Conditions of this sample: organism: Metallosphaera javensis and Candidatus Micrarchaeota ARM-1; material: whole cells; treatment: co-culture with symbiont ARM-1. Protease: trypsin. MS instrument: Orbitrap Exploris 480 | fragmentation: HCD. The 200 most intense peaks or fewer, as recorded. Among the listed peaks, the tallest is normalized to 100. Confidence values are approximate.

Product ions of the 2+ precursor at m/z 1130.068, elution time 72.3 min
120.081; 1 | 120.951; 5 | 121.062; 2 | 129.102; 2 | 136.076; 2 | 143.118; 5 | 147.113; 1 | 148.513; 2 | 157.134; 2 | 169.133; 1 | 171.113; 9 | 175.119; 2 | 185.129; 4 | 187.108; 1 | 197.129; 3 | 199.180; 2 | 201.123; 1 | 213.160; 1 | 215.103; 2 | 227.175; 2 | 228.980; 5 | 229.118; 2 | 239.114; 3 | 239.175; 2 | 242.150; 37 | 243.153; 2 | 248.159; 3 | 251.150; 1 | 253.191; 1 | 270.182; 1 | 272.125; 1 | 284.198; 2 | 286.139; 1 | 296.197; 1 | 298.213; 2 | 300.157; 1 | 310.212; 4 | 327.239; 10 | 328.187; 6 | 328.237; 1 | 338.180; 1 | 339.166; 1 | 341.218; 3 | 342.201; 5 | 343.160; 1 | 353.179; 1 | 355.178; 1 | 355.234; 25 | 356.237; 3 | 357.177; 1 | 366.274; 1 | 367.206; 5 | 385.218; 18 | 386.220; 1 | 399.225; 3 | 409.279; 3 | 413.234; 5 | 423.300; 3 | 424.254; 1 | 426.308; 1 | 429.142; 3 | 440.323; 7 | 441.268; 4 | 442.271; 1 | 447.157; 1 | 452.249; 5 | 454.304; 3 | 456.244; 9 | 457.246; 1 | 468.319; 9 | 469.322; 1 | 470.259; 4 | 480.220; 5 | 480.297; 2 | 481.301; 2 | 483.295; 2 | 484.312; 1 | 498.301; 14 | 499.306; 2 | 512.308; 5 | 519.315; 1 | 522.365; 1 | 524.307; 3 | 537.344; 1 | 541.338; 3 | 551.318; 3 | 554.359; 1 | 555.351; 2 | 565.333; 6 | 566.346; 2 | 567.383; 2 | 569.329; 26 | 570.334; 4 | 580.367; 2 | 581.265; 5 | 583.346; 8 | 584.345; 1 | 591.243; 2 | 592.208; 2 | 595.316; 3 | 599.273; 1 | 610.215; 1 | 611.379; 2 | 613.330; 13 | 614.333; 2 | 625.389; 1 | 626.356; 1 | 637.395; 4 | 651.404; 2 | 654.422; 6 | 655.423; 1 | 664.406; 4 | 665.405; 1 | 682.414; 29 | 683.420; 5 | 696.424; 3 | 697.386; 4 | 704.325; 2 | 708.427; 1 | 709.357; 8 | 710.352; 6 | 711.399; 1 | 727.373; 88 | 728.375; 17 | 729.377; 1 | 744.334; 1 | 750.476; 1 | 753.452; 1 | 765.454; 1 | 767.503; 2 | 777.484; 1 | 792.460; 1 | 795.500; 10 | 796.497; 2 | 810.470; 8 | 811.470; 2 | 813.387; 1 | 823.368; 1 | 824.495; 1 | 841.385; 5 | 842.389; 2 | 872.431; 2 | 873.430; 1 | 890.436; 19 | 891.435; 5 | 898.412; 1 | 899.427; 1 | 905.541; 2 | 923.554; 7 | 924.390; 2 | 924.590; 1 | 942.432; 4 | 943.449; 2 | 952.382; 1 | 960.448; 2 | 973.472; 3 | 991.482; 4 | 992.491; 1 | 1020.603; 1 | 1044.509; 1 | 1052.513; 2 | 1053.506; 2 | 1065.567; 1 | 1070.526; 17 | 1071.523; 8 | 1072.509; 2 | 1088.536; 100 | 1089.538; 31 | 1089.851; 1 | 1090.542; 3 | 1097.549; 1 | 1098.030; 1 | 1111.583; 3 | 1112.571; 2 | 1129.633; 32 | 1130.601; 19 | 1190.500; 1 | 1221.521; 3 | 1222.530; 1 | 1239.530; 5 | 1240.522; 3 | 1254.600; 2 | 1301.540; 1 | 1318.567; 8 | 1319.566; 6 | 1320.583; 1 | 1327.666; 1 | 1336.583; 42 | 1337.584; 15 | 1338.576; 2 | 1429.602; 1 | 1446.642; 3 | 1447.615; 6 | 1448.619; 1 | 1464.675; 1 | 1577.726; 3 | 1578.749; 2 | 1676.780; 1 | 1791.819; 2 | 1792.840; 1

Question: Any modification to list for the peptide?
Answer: Yes, this peptide carries trioxidation on C11.

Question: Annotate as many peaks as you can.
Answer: 147.113 is y1+, 248.159 is y2+, 385.218 is y3+, 498.301 is y4+, 613.330 is y5+, 727.373 is y6+, 890.436 is y7+, 991.482 is y8+, 1088.536 is y9+, 1239.530 is y10+, 1336.583 is y11+, 1577.726 is y13+, 1676.780 is y14+, 1791.819 is y15+, 171.113 is b2+, 242.150 is b3+, 355.234 is b4+, 468.319 is b5+, 583.346 is b6+, 682.414 is b7+, 795.500 is b8+, 923.554 is b9+, 1020.603 is b10+, 129.102 is y1-H2O+, 367.206 is y3-H2O+, 480.297 is y4-H2O+, 595.316 is y5-H2O+, 709.357 is y6-H2O+, 710.352 is y6-NH3+, 872.431 is y7-H2O+, 973.472 is y8-H2O+, 1070.526 is y9-H2O+, 1221.521 is y10-H2O+, 1318.567 is y11-H2O+, 1446.642 is y12-H2O+, 1447.615 is y12-NH3+, 565.333 is b6-H2O+, 664.406 is b7-H2O+, 777.484 is b8-H2O+, 905.541 is b9-H2O+, 143.118 is a2+, 327.239 is a4+, 440.323 is a5+, 555.351 is a6+, 654.422 is a7+, 767.503 is a8+, 157.134 is internal LA-CO, 185.129 is internal LA, 187.108 is internal DV-CO, 199.180 is internal LI-CO, 201.123 is internal ID-CO, 213.160 is internal VL, 215.103 is internal DV, 227.175 is internal LI, 229.118 is internal ID, 239.114 is internal HT, 251.150 is internal IH, 298.213 is internal LAL, 328.187 is internal IDV, 341.218 is internal VLQ, 342.201 is internal LID, 343.160 is internal NDI, 441.268 is internal LIDV, 447.157 is internal PC(+47.98)PT, 456.244 is internal DVLQ, 480.220 is internal NDIH, 591.243 is internal PTYND, 610.215 is internal PC(+47.98)PTY, 704.325 is internal PTYNDI, 136.076 is imm(Y), 243.153 is b3+ 13C, 356.237 is b4+ 13C, 386.220 is y3+ 13C, 442.271 is internal LIDV 13C, 457.246 is internal DVLQ 13C, 469.322 is b5+ 13C, 499.306 is y4+ 13C, 584.345 is b6+ 13C, 614.333 is y5+ 13C, 655.423 is a7+ 13C, 665.405 is b7-H2O+ 13C, 683.420 is b7+ 13C, 728.375 is y6+ 13C, 729.377 is y6+ 13C2, 796.497 is b8+ 13C, 873.430 is y7-H2O+ 13C, 891.435 is y7+ 13C, 992.491 is y8+ 13C, 1071.523 is y9-H2O+ 13C, 1089.538 is y9+ 13C, 1090.542 is y9+ 13C2, 1222.530 is y10-H2O+ 13C, 1240.522 is y10+ 13C, 1319.566 is y11-H2O+ 13C, 1337.584 is y11+ 13C, 1338.576 is y11+ 13C2, 1448.619 is y12-NH3+ 13C

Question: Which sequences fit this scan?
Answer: GLALIDVLQPC(+47.98)PTYNDIHTK
Chance of being right: 0.90
Alternative assignments: none

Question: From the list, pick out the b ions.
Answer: b2, b3, b4, b5, b6, b7, b8, b9 and b10.

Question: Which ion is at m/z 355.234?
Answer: At m/z 355.234 the ion is b4+, which denotes the first 4 residues (GLAL), charge 1+.